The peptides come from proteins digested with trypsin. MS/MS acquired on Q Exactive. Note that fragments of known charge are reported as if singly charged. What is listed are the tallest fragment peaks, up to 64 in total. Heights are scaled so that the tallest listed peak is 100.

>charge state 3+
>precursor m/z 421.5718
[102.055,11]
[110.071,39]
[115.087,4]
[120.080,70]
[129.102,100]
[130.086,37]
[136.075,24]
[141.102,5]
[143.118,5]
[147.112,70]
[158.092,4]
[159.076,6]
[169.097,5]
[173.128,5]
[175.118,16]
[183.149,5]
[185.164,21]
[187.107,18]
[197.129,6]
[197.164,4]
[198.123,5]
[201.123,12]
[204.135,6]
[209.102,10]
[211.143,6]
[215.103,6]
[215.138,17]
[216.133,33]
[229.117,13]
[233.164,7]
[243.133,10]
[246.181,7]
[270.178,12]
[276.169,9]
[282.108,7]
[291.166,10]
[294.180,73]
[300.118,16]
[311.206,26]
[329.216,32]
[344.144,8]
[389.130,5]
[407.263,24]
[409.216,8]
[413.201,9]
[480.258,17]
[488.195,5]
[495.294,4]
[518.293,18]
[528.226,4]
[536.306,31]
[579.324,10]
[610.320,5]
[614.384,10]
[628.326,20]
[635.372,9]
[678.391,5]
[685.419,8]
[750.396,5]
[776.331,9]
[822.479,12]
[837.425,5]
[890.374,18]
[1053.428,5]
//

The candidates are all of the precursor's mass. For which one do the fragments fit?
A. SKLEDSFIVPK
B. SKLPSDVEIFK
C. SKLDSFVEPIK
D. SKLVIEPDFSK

SKLPSDVEIFK, labeled B. Matches (b and y ions) = 3 for A, 11 for B, 3 for C and 3 for D.

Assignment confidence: confident
Identified fragments:
  129.102 y1-H2O
  294.180 y2
  120.080 imm. F
  147.112 y1
  130.086 y1-NH3
  216.133 b2
  329.216 b3
  536.306 y4
  311.206 b3-H2O
  407.263 y3
  628.326 b6
  518.293 y4-H2O
  187.107 internal-DV-CO
  215.138 internal-EI-CO
  300.118 internal-PSD
  229.117 internal-VE
  201.123 internal-VE-CO
  102.055 imm. E
  243.133 internal-EI
  579.324 y10-H2O++
  635.372 y5
  276.169 y2-H2O
  413.201 internal-LPSD
  344.144 internal-DVE
  282.108 internal-PSD-H2O
  204.135 y3++
  215.103 internal-DV
  211.143 internal-LP
  750.396 y6
  837.425 y7
  610.320 b6-H2O
  198.123 b2-H2O
  183.149 internal-LP-CO
  495.294 b5-H2O
  528.226 internal-PSDVE